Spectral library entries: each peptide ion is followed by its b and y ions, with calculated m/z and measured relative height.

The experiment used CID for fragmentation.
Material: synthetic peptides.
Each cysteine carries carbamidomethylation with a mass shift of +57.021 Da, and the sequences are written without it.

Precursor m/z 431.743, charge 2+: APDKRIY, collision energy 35
169.0972	4	b(2)
182.0812	12	y(1)
284.1241	9	b(3)
290.1843	4	y(4)++
295.1652	2	y(2)
341.2057	14	b(6)++
347.6978	14	y(5)++
396.2242	100	y(6)++
412.2191	2	b(4)
451.2664	5	y(3)
568.3202	2	b(5)
579.3613	21	y(4)
681.4042	9	b(6)
694.3882	19	y(5)
791.4410	2	y(6)

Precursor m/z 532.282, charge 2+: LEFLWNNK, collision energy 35
243.1339	32	b(2)
261.1557	3	y(2)
375.1987	11	y(3)
390.2024	17	b(3)
411.2189	11	y(6)++
475.7402	11	y(7)++
503.2864	15	b(4)
561.2780	38	y(4)
674.3621	22	y(5)
689.3657	11	b(5)
803.4086	2	b(6)
821.4304	100	y(6)
917.4516	1	b(7)
950.4730	4	y(7)

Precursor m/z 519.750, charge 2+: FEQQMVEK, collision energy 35
276.1554	12	y(2)
277.1183	46	b(2)
375.2238	13	y(3)
405.1768	23	b(3)
446.2157	3	y(7)++
506.2643	14	y(4)
533.2354	3	b(4)
634.3229	23	y(5)
664.2759	6	b(5)
762.3815	100	y(6)
763.3444	34	b(6)
891.4241	8	y(7)
892.3869	10	b(7)

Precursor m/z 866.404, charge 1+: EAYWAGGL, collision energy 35
317.1819	3	y(4)
364.1503	10	b(3)
503.2613	47	y(5)
550.2296	37	b(4)
621.2667	100	b(5)
666.3246	42	y(6)
678.2882	52	b(6)
735.3097	65	b(7)
737.3617	1	y(7)

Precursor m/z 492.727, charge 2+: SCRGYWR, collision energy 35
175.1190	33	y(1)
231.0999	2	b(4)++
248.0699	16	b(2)
361.1983	32	y(2)
369.1957	26	y(5)++
404.1711	36	b(3)
405.6712	8	b(6)++
449.2111	20	y(6)++
461.1925	25	b(4)
524.2616	12	y(3)
581.2831	100	y(4)
624.2559	45	b(5)
737.3842	3	y(5)
810.3351	70	b(6)

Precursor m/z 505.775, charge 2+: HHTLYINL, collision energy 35
245.1321	2	b(4)++
246.1448	28	y(2)
275.1251	4	b(2)
326.6637	1	b(5)++
359.2289	12	y(3)
376.1728	2	b(3)
383.2057	11	b(6)++
440.2272	100	b(7)++
489.2568	14	b(4)
522.2922	6	y(4)
635.3763	2	y(5)
652.3202	23	b(5)
736.4240	1	y(6)
765.4042	60	b(6)
879.4471	10	b(7)

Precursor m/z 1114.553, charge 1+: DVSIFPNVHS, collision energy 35
342.1772	2	y(3)
415.2187	1	b(4)
456.2201	2	y(4)
553.2729	85	y(5)
562.2871	6	b(5)
659.3399	1	b(6)
700.3413	41	y(6)
773.3828	3	b(7)
813.4254	11	y(7)
872.4512	30	b(8)
900.4574	22	y(8)
999.5258	40	y(9)
1009.5101	100	b(9)

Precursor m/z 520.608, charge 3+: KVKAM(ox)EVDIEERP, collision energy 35
201.1108	6	y(3)++
228.1707	3	b(2)
272.1717	6	y(2)
322.1741	9	y(5)++
352.1940	6	b(6)++
356.2656	4	b(3)
379.6876	34	y(6)++
401.2143	63	y(3)
427.3027	10	b(4)
429.2218	2	y(7)++
459.2417	45	b(8)++
493.7431	13	y(8)++
530.2569	63	y(4)
567.2608	1	y(9)++
574.3381	3	b(5)
580.3050	11	b(10)++
602.7794	2	y(10)++
643.3409	51	y(5)
644.8263	18	b(11)++
666.8268	20	y(11)++
703.3807	7	b(6)
716.3610	58	y(12)++
722.8768	39	b(12)++
758.3679	100	y(6)
802.4492	5	b(7)
857.4363	6	y(7)
917.4761	5	b(8)
986.4789	2	y(8)

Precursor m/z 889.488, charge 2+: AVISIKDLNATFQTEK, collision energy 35
276.1554	3	y(2)
284.1969	2	b(3)
371.2289	12	b(4)
377.2031	13	y(3)
469.7325	3	y(8)++
484.3130	6	b(5)
505.2617	12	y(4)
513.3031	2	b(10)++
526.2745	3	y(9)++
612.4079	4	b(6)
637.3611	3	b(12)++
647.8355	17	y(11)++
652.3301	31	y(5)
701.3904	4	b(13)++
704.3776	12	y(12)++
727.4349	24	b(7)
747.8936	33	y(13)++
751.9143	9	b(14)++
753.3777	28	y(6)
804.4356	51	y(14)++
816.4356	7	b(15)++
824.4149	30	y(7)
840.5189	28	b(8)
853.9698	18	y(15)++
938.4578	45	y(8)
954.5618	11	b(9)
1025.5990	11	b(10)
1051.5419	36	y(9)
1126.6466	10	b(11)
1166.5688	100	y(10)
1273.7151	14	b(12)
1294.6637	69	y(11)
1401.7737	14	b(13)
1407.7478	12	y(12)
1494.7799	12	y(13)
1502.8213	2	b(14)
1607.8639	3	y(14)
1631.8639	7	b(15)

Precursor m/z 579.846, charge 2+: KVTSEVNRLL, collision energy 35
228.1707	7	b(2)
245.1860	2	y(2)
329.2183	4	b(3)
379.7058	2	b(7)++
401.2871	5	y(3)
415.7402	2	y(7)++
416.2504	3	b(4)
457.7563	18	b(8)++
466.2640	3	y(8)++
514.2984	60	b(9)++
515.3300	20	y(4)
545.2930	9	b(5)
614.3984	24	y(5)
644.3614	7	b(6)
743.4410	18	y(6)
758.4043	2	b(7)
830.4730	34	y(7)
914.5054	5	b(8)
931.5208	100	y(8)
1030.5891	38	y(9)

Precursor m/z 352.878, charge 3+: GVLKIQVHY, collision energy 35
157.0972	7	b(2)
394.2267	2	y(6)++
398.2762	1	b(4)
450.7687	100	y(7)++

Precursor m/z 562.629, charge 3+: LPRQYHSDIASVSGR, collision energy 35
319.1725	9	y(3)
398.2166	43	b(6)++
418.2408	11	y(4)
441.7327	27	b(7)++
495.3038	4	b(4)
499.2462	100	b(8)++
505.2729	45	y(5)
514.7596	7	y(10)++
555.7881	23	b(9)++
576.3100	62	y(6)
591.3067	43	b(10)++
634.8228	12	b(11)++
658.3671	7	b(5)
684.3569	5	b(12)++
689.3940	25	y(7)
727.8730	4	b(13)++
738.3711	2	y(13)++
786.8975	4	y(14)++
795.4260	7	b(6)
804.4210	16	y(8)
891.4531	30	y(9)

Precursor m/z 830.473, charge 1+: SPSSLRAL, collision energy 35
272.1241	3	b(3)
359.1561	8	b(4)
472.2402	20	b(5)
559.3562	14	y(5)
628.3413	100	b(6)
646.3882	34	y(6)
699.3784	33	b(7)
743.4410	8	y(7)

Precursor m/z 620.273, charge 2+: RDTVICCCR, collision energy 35
175.1190	3	y(1)
272.1353	35	b(2)
293.1714	2	b(5)++
328.1091	2	y(4)++
335.1496	8	y(2)
373.1830	11	b(3)
434.1853	2	y(6)++
453.2020	2	b(7)++
472.2514	24	b(4)
495.1802	11	y(3)
533.2173	2	b(8)++
542.2227	2	y(8)++
585.3355	79	b(5)
655.2109	31	y(4)
745.3661	32	b(6)
768.2950	34	y(5)
867.3634	23	y(6)
905.3968	20	b(7)
968.4111	100	y(7)
1065.4275	27	b(8)
1083.4380	54	y(8)